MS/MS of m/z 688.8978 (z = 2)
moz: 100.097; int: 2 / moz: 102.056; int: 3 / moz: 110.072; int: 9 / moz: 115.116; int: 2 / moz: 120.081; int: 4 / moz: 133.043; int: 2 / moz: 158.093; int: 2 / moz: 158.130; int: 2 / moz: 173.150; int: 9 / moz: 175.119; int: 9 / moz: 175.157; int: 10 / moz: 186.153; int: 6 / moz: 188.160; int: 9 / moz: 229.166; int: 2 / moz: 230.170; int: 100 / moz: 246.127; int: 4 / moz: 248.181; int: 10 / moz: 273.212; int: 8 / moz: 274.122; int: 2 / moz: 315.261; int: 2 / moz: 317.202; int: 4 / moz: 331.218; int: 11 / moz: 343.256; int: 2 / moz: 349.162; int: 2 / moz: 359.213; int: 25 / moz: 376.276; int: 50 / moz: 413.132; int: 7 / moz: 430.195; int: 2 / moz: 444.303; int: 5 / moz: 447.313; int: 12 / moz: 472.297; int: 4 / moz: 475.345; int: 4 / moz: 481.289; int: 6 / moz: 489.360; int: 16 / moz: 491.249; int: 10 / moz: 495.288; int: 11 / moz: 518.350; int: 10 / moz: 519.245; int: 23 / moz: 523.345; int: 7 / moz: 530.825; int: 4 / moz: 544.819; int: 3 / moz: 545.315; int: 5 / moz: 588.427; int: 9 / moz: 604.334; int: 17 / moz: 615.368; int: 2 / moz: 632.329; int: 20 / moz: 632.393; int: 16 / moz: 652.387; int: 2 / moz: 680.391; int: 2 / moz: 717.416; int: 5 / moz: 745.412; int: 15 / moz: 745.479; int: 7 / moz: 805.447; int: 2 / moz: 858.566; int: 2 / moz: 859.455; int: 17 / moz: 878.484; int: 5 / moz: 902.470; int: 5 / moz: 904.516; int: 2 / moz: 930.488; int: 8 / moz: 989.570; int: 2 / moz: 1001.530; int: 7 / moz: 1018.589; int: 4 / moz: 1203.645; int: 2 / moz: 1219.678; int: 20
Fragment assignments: 376.28 y1 +K(tmt); 447.31 y2 +A; 518.35 y3 +A; 632.39 y4 +N; 745.48 y5 +L; 858.57 y6 +L; 1018.59 y7 +C(cam); 359.21 b1 +(tmt)-E; 519.25 b2 +C(cam); 632.33 b3 +L; 745.41 b4 +L; 859.46 b5 +N; 930.49 b6 +A; 1001.53 b7 +A; 615.37 y4-NH3; 331.22 a1; 491.25 a2; 604.33 a3; 717.42 a4; 680.39 precursor-NH3++; 246.13 C(cam)L-CO internal; 274.12 C(cam)L internal; 102.06 imm. E; 133.04 imm. C(cam); 230.17 whole tag
Match: (tmt)-EC(cam)LLNAAK(tmt) (99%)
Modifications: a TMT 6/10/11-plex tag on the N-terminus, carbamidomethylation on C2 and a TMT 6/10/11-plex tag on K8 | Calculated mass: 1375.7899 Da | Error: -6.4 ppm | Cleavages seen: 7 of 7 | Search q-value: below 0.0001 | Taxon: Danio rerio | Measured neutral mass: 1375.781 Da

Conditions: Taxon: Danio rerio. Experimental condition: material: testis; time: 21 days exposure. Enzyme: trypsin. Tandem mass spectra were obtained on Q Exactive.